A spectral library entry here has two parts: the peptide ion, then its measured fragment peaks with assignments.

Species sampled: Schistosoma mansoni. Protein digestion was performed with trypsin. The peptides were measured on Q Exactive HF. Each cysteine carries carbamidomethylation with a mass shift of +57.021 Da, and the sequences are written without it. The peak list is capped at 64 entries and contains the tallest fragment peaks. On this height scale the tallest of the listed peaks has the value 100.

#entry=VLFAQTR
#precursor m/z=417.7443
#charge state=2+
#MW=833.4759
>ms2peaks
(622.329 100) = y5
(199.180 61)
(187.107 29)
(185.164 26) = a2
(475.262 23) = y4
(227.175 21)
(713.335 20)
(129.102 19)
(120.080 18) = imm. F
(735.413 18) = y6
(130.086 16)
(447.234 15)
(147.112 15)
(824.365 14)
(267.108 13)
(430.171 12)
(842.382 12)
(284.171 11)
(258.108 11)
(301.129 10)
(284.196 10)
(773.309 10)
(576.278 10)
(197.908 9)
(136.076 9)
(610.246 9)
(266.161 8)
(187.071 8)
(412.161 8)
(558.266 8)
(130.050 8)
(311.145 8)
(201.087 7)
(884.340 7)
(141.065 7)
(249.098 7)
(159.076 7)
(175.118 6) = y1
(213.159 6) = b2
(215.102 5)
(221.103 5)
(155.081 5)
(300.155 5)
(805.343 5)
(696.268 5)
(201.123 4)
(371.192 4)
(357.171 4)
(721.276 4)
(695.324 4)
(396.151 4)
(186.087 3)
(528.740 3)
(592.235 3)
(559.212 3)
(378.139 3)
(413.238 3)
(348.167 3)
(325.187 3)
(429.225 3)
(316.113 3)
(173.091 3)
(244.166 3)
(245.076 3)
Estimated confidence: probable

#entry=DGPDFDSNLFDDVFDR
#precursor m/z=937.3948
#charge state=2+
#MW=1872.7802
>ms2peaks
(1342.589 100) = y11
(1227.562 81) = y10
(913.400 79) = y7
(1566.922 63)
(1026.488 41) = y8
(651.306 41) = y5
(536.280 39) = y4
(175.118 37) = y1
(213.086 36) = PD internal
(1140.532 31) = y9
(766.337 24) = y6
(1566.674 22)
(437.214 17) = y3
(270.108 13) = b3
(1489.654 12) = y12
(1490.679 11)
(475.182 11) = PDFD internal
(367.124 10) = b4-H2O
(303.366 8)
(391.699 8)
(391.741 8)
(252.098 7) = b3-H2O
(766.410 6)
(832.858 6)
(945.146 6)
(263.102 6) = DF internal
(477.198 5) = FDDV internal
(385.135 5) = b4
(290.145 5) = y2
(519.249 5) = y4-NH3
(339.128 5)
(437.183 5)
(493.563 5)
(513.352 5)
(185.092 5) = PD-CO internal
(385.497 4)
(360.154 4) = PDF internal
(243.134 4)
(200.179 4)
(174.092 4)
(288.264 4)
(170.567 4)
(224.103 4)
(235.107 4) = DF-CO internal
Estimated confidence: secure

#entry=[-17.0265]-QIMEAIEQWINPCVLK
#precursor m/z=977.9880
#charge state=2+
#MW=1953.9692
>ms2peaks
(616.348 100) = y5
(730.388 89) = y6
(556.242 76) = b5
(485.205 62) = b4
(1596.803 57)
(332.127 56) = MEA internal
(1286.657 56) = y10
(356.162 54) = b3
(261.090 50) = ME internal
(1029.549 46) = y8
(843.472 36) = y7
(1112.506 30) = b9
(357.158 20) = PCV internal
(399.196 18)
(1157.615 13) = y9
(399.232 11)
(669.324 9) = b6
(1981.436 9)
(470.242 9) = PCVL internal
(1399.739 9) = y11
(444.186 9) = EQW internal
(1526.197 9)
(399.169 8)
(258.091 8) = PC internal
(1217.043 8)
(1196.597 8)
(470.010 7)
(260.196 7) = y2
(345.956 6)
(604.487 6)
(716.775 6)
(303.364 6)
(147.113 6) = y1
(372.133 5) = NPC internal
(634.708 5)
(457.211 5) = a4
(503.413 5)
(426.177 5) = EQW-H2O internal
(384.385 4)
(362.182 4)
(201.100 4)
(267.591 4)
(256.824 4)
(200.198 3)
(256.840 3)
(141.174 3)
(205.332 3)
(177.156 3)
(143.550 3)
Estimated confidence: secure

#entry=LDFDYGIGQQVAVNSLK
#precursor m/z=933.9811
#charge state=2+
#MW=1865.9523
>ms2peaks
(1043.580 100) = y10
(1213.687 54) = y12
(631.375 42) = y6
(461.271 26) = y4
(560.339 20) = y5
(229.118 19) = b2
(1156.664 19) = y11
(1026.557 18) = y10-NH3
(730.446 16) = y7
(378.128 16) = DFD internal
(491.212 13) = b4
(1376.750 12) = y13
(858.501 12) = y8
(136.075 12) = imm. Y
(263.102 12) = DF internal
(1033.532 11)
(969.533 10) = y9-NH3
(1598.287 9)
(201.123 9) = a2
(336.117 9) = DYG internal
(147.112 8) = y1
(1597.856 7)
(1145.612 7)
(444.245 7) = y4-NH3
(583.319 7)
(279.097 6) = DY internal
(183.112 6)
(598.212 6)
(235.107 6) = DF-CO internal
(251.102 6) = DY-CO internal
(986.560 6) = y9
(484.250 6)
(314.145 6) = GQQ internal
(347.228 5) = y3
(129.100 5) = y1-H2O
(260.196 5) = y2
(317.109 5)
(841.472 5) = y8-NH3
(334.175 4) = YGI internal
(449.205 4) = DYGI internal
(1032.526 4)
(130.086 4) = y1-NH3
(1259.694 4)
(1598.052 4)
(221.091 3) = YG internal
(1359.719 3) = y13-NH3
(1855.397 3)
(347.159 3)
(1598.594 3)
(711.296 3) = b6
(609.260 3)
(483.187 3) = FDYG internal
(421.208 3)
(916.509 3)
(315.166 3) = NSL internal
(175.119 2)
(1289.608 2) = b12-H2O
(1094.564 2)
(399.516 2)
(1197.646 2)
(541.191 2) = DFDY internal
(482.223 2)
(626.280 2)
(376.187 2) = b3
Estimated confidence: secure